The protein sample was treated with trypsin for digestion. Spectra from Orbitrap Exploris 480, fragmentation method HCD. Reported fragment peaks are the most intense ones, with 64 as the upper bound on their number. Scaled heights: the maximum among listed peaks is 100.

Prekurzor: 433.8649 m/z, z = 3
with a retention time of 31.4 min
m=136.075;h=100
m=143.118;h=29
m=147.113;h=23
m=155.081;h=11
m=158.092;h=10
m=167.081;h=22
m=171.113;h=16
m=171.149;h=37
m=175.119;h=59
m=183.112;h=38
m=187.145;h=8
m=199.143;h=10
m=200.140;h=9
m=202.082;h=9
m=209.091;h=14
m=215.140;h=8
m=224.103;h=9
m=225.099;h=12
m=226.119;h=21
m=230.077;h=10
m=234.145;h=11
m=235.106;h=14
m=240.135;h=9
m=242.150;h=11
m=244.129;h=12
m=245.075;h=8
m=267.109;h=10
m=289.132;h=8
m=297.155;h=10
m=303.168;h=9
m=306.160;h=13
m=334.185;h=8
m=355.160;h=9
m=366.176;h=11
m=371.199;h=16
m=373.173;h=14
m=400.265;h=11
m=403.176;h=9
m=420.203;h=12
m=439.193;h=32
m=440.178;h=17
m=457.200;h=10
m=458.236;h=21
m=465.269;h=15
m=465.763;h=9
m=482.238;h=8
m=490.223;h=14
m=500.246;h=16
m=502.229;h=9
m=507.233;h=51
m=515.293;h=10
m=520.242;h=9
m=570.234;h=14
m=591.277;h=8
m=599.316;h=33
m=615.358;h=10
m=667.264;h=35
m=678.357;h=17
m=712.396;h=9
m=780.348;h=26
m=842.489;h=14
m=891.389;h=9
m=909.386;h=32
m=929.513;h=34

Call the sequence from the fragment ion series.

The precursor ion at m/z 433.8649 carries charge 3+, so its neutral mass is 1298.573 Da.

The y ions, taken from the C-terminus, build up from water plus a proton (19.018):
y1 175.119: +156.101 = R
y2 306.160: +131.041 = M
y3 420.203: +114.043 = N
y4 507.233: +87.030 = S
y5 667.264: +160.031 = C(+57.02)
y6 780.348: +113.084 = L/I
y7 909.386: +129.038 = E
From the end of the y ladder to the whole peptide (MH+): 390.19 = unidentified residues

The steps fix <gap 390.19>ELC(cam)SNMR, where a mass stands for residues that they leave open. I and L are not distinguished.

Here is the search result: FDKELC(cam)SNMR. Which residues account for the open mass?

Gap 390.19 -> FDK (390.190)
Its calculated mass is 1298.575 Da, and the precursor gives 1298.573.

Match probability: 0.99
Ion assignments: 158.092 = y1-NH3 | 175.119 = y1 | 235.106 = a2 | 289.132 = y2-NH3 | 306.160 = y2 | 355.160 = int DKE-H2O | 373.173 = int DKE | 403.176 = y3-NH3 | 420.203 = y3 | 502.229 = b4-H2O | 507.233 = y4 | 520.242 = b4 | 667.264 = y5 | 780.348 = y6 | 891.389 = y7-H2O | 909.386 = y7